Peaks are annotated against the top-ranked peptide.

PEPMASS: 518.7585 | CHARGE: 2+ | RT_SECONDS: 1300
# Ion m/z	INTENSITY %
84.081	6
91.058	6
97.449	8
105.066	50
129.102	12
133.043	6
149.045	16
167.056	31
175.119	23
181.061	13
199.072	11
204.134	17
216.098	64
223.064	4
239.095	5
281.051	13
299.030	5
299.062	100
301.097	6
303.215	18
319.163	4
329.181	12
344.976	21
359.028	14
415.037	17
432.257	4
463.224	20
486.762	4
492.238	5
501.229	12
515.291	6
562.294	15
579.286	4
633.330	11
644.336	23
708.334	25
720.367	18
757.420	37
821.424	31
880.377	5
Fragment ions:
m/z 175.12: y1 +R
m/z 303.22: y2 +K
m/z 432.26: y3 +E
m/z 579.29: y4 +M(ox)
m/z 708.33: y5 +E
m/z 821.42: y6 +L
m/z 216.10: b2 +SQ
m/z 329.18: b3 +L
m/z 515.29: y4-64
m/z 644.34: y5-64
m/z 757.42: y6-64
m/z 199.07: b2-17
m/z 486.76: precursor-64^2+
m/z 84.08: imm. K-17
Best hit: SQLEM(ox)EKR
Confidence: firm, 99%
Molecular formula: C41H73N13O16S; Calculated monoisotopic mass: 1035.5019 Da; Precursor mass error: +0.5 ppm; Cleavages seen: 6 of 7; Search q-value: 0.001; Protein match: Protein phosphatase 1 regulatory subunit 12A (Ppp1r12a, Q9DBR7); Protein positions: 977-984; Organism: Mus musculus; Order not fixed by the main ion series: S1-Q2
Likely interfering peptide: ASC(cam)SAVGSGSR/2 at m/z 519.74, with y5 463.22, y6 562.29, y7 633.33, y8 720.37

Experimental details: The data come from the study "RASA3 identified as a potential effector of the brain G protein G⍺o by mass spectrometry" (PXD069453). Organism(s): Mus musculus. Conditions of this sample: material: whole brain lysate immunoprecipitate; treatment: control IgG IP; extract: gel plug in-gel tryptic digest. The peptides result from digestion with trypsin. Note that the instrument was Q Exactive Plus.